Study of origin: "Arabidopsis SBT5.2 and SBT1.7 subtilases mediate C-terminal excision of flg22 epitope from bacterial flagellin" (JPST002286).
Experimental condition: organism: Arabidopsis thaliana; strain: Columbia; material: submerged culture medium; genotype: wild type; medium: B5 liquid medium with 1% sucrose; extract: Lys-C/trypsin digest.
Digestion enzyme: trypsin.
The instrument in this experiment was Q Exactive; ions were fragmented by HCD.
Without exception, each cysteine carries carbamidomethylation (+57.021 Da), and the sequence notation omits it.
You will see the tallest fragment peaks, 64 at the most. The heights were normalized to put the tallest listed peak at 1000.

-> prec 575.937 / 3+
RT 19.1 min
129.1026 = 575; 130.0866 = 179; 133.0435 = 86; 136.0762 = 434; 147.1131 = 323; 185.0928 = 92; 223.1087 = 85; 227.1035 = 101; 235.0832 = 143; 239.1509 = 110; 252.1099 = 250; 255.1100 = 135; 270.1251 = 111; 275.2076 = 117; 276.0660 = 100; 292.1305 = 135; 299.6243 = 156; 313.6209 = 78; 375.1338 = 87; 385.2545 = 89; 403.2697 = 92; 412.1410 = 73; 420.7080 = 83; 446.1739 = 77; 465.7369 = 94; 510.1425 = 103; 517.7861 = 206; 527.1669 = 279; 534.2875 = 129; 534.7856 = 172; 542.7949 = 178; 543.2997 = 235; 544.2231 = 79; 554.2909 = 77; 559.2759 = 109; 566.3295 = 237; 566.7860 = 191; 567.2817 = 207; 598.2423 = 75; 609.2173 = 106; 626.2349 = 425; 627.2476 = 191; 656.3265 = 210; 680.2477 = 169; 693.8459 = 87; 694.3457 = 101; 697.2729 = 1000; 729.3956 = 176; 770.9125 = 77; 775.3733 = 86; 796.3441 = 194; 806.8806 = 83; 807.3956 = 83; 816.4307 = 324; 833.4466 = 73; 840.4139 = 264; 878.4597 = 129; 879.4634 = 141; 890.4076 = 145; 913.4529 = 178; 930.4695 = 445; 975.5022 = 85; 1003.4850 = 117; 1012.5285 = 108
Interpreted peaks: 129.10 y1-H2O+ | 130.09 y1-NH3+ | 133.04 imm. C(cam) | 136.08 imm. Y | 147.11 y1+ | 235.08 b2-NH3+ | 252.11 b2+ | 275.21 y2+ | 276.07 internal CD | 292.13 internal YQ | 313.62 b5++ | 375.13 internal CDV | 385.25 y3-H2O+ | 403.27 y3+ | 412.14 b3+ | 446.17 internal CDVA | 465.74 y7++ | 510.14 b4-NH3+ | 527.17 b4+ | 566.33 y4+ | 598.24 a5+ | 609.22 b5-NH3+ | 626.23 b5+ | 680.25 b6-NH3+ | 697.27 b6+ | 729.40 y5+ | 796.34 b7+ | 816.43 y6+ | 913.45 y7-NH3+ | 930.47 y7+
Interpretation: NHCDVAVNSYYQKK (confidence 0.99)
Intensity explained: 60%
Backbone bonds with an ion: 12 of 13
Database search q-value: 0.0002
Order not fixed by the main ion series: N1-H2